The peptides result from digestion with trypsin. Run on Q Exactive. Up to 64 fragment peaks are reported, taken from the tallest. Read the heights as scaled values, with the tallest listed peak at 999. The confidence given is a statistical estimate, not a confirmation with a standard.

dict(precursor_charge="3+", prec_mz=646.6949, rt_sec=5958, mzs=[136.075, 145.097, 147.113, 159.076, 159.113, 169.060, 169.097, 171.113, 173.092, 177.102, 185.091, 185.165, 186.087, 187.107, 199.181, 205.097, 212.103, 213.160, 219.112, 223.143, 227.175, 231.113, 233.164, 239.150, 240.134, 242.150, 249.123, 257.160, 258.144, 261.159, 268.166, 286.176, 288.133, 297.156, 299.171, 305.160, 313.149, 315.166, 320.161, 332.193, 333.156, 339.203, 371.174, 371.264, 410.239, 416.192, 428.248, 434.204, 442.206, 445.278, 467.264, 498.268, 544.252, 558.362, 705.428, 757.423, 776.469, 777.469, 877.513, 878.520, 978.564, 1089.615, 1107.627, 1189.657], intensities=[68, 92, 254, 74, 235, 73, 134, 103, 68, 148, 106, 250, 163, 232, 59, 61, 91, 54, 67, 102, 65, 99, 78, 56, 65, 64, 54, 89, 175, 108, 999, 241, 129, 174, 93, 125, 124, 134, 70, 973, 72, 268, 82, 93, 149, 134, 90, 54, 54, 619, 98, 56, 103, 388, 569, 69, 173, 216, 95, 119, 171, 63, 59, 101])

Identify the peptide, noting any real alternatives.
VSVIGAGFTGATTAFLIGQK
ID confidence: 0.99

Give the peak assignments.
268.166 b3-H2O, 332.193 y3, 445.278 y4, 705.428 y6, 558.362 y5, 147.113 y1, 185.165 internal VI-CO, 286.176 b3, 159.113 a2, 187.107 b2, 258.144 y2-NH3, 776.469 y7, 978.564 y9, 186.087 internal GQ, 177.102 internal GF-CO, 315.166 y3-NH3, 169.097 b2-H2O, 261.159 internal FL, 171.113 internal IG, 223.143 y4++, 1189.657 y12-H2O, 231.113 internal FT-H2O, 877.513 y8, 299.171 internal IGQ, 145.097 internal AT-CO, 428.248 y4-NH3, 257.160 y2-H2O, 233.164 internal FL-CO, 159.076 internal TG, 333.156 internal GAGF, 320.161 internal TAF, 173.092 internal AT, 219.112 internal AF, 227.175 internal LI, 242.150 internal IGA, 205.097 internal GF, 199.181 internal LI-CO, 249.123 internal FT, 213.160 internal VI

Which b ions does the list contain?
b2 and b3.